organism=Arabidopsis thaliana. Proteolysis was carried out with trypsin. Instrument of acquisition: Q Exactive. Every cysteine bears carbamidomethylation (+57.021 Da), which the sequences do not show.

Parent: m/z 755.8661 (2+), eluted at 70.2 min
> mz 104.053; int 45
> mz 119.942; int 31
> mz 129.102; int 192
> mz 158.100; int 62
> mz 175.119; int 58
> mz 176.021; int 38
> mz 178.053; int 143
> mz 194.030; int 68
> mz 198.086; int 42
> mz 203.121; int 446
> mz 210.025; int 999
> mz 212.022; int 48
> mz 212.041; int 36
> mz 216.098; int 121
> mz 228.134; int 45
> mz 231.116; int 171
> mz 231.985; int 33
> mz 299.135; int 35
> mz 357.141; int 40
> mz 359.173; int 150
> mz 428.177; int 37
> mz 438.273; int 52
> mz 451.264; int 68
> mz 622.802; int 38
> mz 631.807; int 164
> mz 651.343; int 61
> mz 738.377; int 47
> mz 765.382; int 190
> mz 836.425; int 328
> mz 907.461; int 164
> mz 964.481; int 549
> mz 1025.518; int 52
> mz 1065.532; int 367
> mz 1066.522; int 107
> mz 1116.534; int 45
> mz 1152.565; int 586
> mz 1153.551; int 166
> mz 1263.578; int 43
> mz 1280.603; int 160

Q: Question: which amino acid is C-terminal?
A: R = arginine.

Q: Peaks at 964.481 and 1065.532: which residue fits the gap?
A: Spacing 101.051 -> threonine (T), residue mass 101.048.

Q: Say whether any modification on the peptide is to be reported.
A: No, none to report.

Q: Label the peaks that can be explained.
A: 175.119: y1 +R | 451.264: y3 +YL | 651.343: y5 +AE | 765.382: y6 +N | 836.425: y7 +A | 907.461: y8 +A | 964.481: y9 +G | 1065.532: y10 +T | 1152.565: y11 +S | 1280.603: y12 +Q | 231.116: b2 +MV | 359.173: b3 +Q | 1263.578: y12-NH3 | 631.807: y12-H2O 2+ | 203.121: a2 | 198.086: QS-H2O internal | 216.098: QS internal | 228.134: VQ internal | 104.053: immonium M

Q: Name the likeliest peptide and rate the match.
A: MVQSTGAANAEYLR
Probability correct: 90%
Next best: none found

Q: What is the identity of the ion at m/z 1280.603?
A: m/z 1280.603, ion y12, the last 12 residues (QSTGAANAEYLR), charge 1+.

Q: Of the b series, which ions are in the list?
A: b2 and b3.

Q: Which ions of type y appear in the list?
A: y1, y3, y5, y6, y7, y8, y9, y10, y11 and y12.